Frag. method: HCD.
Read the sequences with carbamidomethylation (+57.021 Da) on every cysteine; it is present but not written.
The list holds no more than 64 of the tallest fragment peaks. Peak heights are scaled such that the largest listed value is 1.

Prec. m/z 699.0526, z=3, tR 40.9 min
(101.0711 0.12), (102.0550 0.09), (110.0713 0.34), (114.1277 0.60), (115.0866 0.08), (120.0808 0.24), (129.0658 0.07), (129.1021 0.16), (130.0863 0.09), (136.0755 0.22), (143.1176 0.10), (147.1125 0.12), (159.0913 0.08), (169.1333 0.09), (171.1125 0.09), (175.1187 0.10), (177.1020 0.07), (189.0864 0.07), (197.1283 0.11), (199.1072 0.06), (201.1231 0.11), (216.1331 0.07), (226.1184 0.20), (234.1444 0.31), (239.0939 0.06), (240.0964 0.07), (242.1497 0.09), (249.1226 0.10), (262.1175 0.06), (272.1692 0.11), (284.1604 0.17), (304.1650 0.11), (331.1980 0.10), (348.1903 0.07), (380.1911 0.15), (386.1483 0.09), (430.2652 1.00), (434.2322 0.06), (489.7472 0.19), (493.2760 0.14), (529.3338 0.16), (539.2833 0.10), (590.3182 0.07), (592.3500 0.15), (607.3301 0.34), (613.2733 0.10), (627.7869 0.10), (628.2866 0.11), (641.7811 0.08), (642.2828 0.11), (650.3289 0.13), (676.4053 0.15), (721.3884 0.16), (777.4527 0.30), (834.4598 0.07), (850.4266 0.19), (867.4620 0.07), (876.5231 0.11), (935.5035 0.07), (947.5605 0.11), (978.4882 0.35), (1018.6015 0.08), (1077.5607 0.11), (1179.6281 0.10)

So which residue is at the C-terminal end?
Lysine [K].

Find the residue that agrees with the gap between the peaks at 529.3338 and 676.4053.
The gap is 147.0715, which matches phenylalanine (F), residue mass 147.0684.

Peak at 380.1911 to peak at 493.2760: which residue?
The interval measures 113.0849 and matches leucine or isoleucine (L/I), residue mass 113.0841.

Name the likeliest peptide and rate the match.
LEHLVEEQVAAVTFVPVSK
Assignment confidence: 99%

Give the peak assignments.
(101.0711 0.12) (Q immonium), (102.0550 0.09) (E immonium), (110.0713 0.34) (H immonium), (114.1277 0.60) (none), (115.0866 0.08) (none), (120.0808 0.24) (F immonium), (129.0658 0.07) (none), (129.1021 0.16) (y1-H2O), (130.0863 0.09) (y1-NH3), (136.0755 0.22) (none), (143.1176 0.10) (internal VA-CO), (147.1125 0.12) (y1), (159.0913 0.08) (none), (169.1333 0.09) (internal VP-CO), (171.1125 0.09) (internal VA), (175.1187 0.10) (none), (177.1020 0.07) (none), (189.0864 0.07) (none), (197.1283 0.11) (internal VP), (199.1072 0.06) (none), (201.1231 0.11) (internal VT), (216.1331 0.07) (y2-H2O), (226.1184 0.20) (none), (234.1444 0.31) (y2), (239.0939 0.06) (none), (240.0964 0.07) (none), (242.1497 0.09) (internal VAA), (249.1226 0.10) (internal TF), (262.1175 0.06) (none), (272.1692 0.11) (none), (284.1604 0.17) (internal PVS), (304.1650 0.11) (none), (331.1980 0.10) (none), (348.1903 0.07) (internal VTF), (380.1911 0.15) (b3), (386.1483 0.09) (none), (430.2652 1.00) (y4), (434.2322 0.06) (none), (489.7472 0.19) (b8²⁺), (493.2760 0.14) (b4), (529.3338 0.16) (y5), (539.2833 0.10) (b9²⁺), (590.3182 0.07) (none), (592.3500 0.15) (b5), (607.3301 0.34) (none), (613.2733 0.10) (none), (627.7869 0.10) (none), (628.2866 0.11) (none), (641.7811 0.08) (none), (642.2828 0.11) (none), (650.3289 0.13) (none), (676.4053 0.15) (y6), (721.3884 0.16) (b6), (777.4527 0.30) (y7), (834.4598 0.07) (none), (850.4266 0.19) (b7), (867.4620 0.07) (none), (876.5231 0.11) (y8), (935.5035 0.07) (none), (947.5605 0.11) (y9), (978.4882 0.35) (b8), (1018.6015 0.08) (y10), (1077.5607 0.11) (b9), (1179.6281 0.10) (none)